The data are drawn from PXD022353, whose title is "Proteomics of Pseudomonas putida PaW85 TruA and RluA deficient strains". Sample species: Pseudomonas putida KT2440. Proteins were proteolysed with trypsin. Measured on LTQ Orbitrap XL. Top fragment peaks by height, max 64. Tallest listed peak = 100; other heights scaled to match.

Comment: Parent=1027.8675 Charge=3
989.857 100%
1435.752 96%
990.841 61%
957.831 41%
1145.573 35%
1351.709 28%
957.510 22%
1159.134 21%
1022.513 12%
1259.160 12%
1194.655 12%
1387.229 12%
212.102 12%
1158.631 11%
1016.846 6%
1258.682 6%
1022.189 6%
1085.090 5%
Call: NPPAGEEAFLVDLITNRVPPGVDEAAYVK, 90%
PTMs: none | Calculated mass: 3080.5819 Da | Mass error: -0.4 ppm | Protein's organism: Pseudomonas putida | Precursor neutral mass: 3080.581 Da | Residues whose order the peaks leave open: G5-E6, E7-A8, L10-V18, P19-K29
Peaks accounted for:
- b2, 212.10
- y28+++, 989.86
- precursor-NH3+++, 1022.19
- y20++, 1085.09
- y11, 1145.57
- y21++, 1158.63
- y21++ M+1, 1159.13
- y23++, 1258.68
- y25++, 1351.71
- y26++, 1387.23
- y27++, 1435.75